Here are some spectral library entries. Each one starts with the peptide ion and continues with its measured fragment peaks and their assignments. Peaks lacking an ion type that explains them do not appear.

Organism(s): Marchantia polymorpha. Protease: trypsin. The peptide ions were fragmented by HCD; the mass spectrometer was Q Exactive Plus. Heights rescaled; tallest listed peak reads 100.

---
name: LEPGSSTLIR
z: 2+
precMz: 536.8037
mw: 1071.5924
ions:
  102.056: 4  # Imm-E
  127.087: 3  # PG-CO internal
  155.081: 10  # PG internal
  175.119: 11  # y1+
  215.139: 28  # a2+
  242.113: 3  # PGS internal
  243.134: 14  # b2+
  406.735: 14  # y8-H2O++
  415.740: 100  # y8++
  502.335: 3  # y4+
  589.370: 5  # y5+
  676.398: 13  # y6+
  733.421: 26  # y7+
  830.473: 51  # y8+
ID confidence: 0.99

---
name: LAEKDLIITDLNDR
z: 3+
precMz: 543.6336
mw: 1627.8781
ions:
  102.055: 4  # Imm-E
  157.133: 18  # a2+
  175.118: 34  # y1+
  185.128: 16  # b2+
  187.144: 6  # IT-CO internal
  189.086: 4  # TD-CO internal
  199.180: 6  # LI-CO internal
  201.123: 8  # DL-CO internal
  215.138: 8  # IT internal
  217.081: 8  # TD internal
  227.175: 5  # LI internal
  229.118: 5  # DL internal
  314.170: 4  # b3+
  342.201: 5  # DLI internal
  367.177: 4  # y6++
  387.163: 5  # y3-NH3+
  404.187: 22  # y3+
  444.206: 5  # AEKD internal
  470.297: 8  # KDLI internal
  517.272: 58  # y4+
  539.283: 5  # b5-H2O+
  557.290: 16  # b5+
  632.298: 50  # y5+
  642.379: 9  # a6+
  652.364: 5  # b6-H2O+
  670.375: 41  # b6+
  715.335: 4  # y6-H2O+
  733.345: 100  # y6+
  755.460: 5  # a7+
  765.446: 5  # b7-H2O+
  783.459: 56  # b7+
  828.413: 5  # y7-H2O+
  846.429: 32  # y7+
  896.545: 6  # b8+
ID confidence: 0.99

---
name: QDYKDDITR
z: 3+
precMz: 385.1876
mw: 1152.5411
ions:
  101.071: 8  # a1+
  136.076: 98  # Imm-Y
  158.092: 7  # y1-NH3+
  175.119: 31  # y1+
  226.082: 17  # b2-H2O+
  227.066: 7  # b2-NH3+
  259.143: 11  # y2-NH3+
  276.166: 100  # y2+
  292.165: 8  # YK internal
  316.638: 11  # b5-H2O++
  359.155: 5  # KDD internal
  365.690: 13  # y6-NH3++
  374.150: 11  # b6-H2O++
  374.202: 18  # y6++
  379.184: 35  # p-H2O+++
  389.143: 6  # b3-H2O+
  389.250: 40  # y3+
  455.735: 18  # y7++
  504.279: 24  # y4+
  513.245: 6  # y8++
  522.220: 7  # DYKD internal
  601.289: 6  # y5-H2O+
  619.303: 50  # y5+
  633.251: 14  # b5-NH3+
  748.279: 26  # b6-NH3+
ID confidence: 0.99

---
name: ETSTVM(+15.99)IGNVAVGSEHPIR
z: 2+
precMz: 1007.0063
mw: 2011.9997
ions:
  175.119: 31  # y1+
  385.254: 45  # y3+
  401.168: 20  # b4-H2O+
  500.234: 13  # b5-H2O+
  522.313: 30  # y4+
  647.274: 9  # b6-H2O+
  674.863: 11  # y13++
  738.387: 12  # y6+
  748.395: 15  # y14++
  795.411: 66  # y7+
  894.477: 26  # y8+
  965.508: 78  # y9+
  998.006: 40  # p-H2O++
  1064.569: 19  # y10+
  1178.626: 16  # y11+
  1235.645: 100  # y12+
  1348.716: 41  # y13+
  1495.750: 32  # y14+
ID confidence: 0.99

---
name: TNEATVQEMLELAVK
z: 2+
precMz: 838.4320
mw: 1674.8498
ions:
  101.071: 8  # Imm-Q
  102.055: 13  # Imm-E
  129.102: 17  # y1-H2O+
  130.086: 12  # y1-NH3+
  147.112: 27  # y1+
  198.087: 9  # b2-H2O+
  199.071: 17  # b2-NH3+
  201.123: 7  # TV internal
  216.097: 100  # b2+
  244.092: 17  # NE internal
  246.181: 14  # y2+
  315.129: 15  # NEA internal
  317.217: 22  # y3+
  328.112: 23  # b3-NH3+
  345.139: 63  # b3+
  398.165: 11  # b4-H2O+
  399.149: 14  # b4-NH3+
  416.176: 25  # b4+
  430.303: 21  # y4+
  499.213: 24  # b5-H2O+
  500.199: 9  # b5-NH3+
  517.227: 10  # b5+
  559.342: 22  # y5+
  598.280: 17  # b6-H2O+
  616.293: 8  # b6+
  672.430: 10  # y6+
  803.479: 26  # y7+
  829.412: 10  # p-H2O++
  932.508: 44  # y8+
  1042.543: 11  # y9-H2O+
  1043.543: 24  # y9-NH3+
  1060.569: 96  # y9+
  1099.498: 12  # b10-H2O+
  1159.634: 58  # y10+
  1260.686: 59  # y11+
  1331.729: 40  # y12+
  1460.747: 16  # y13+
ID confidence: 0.99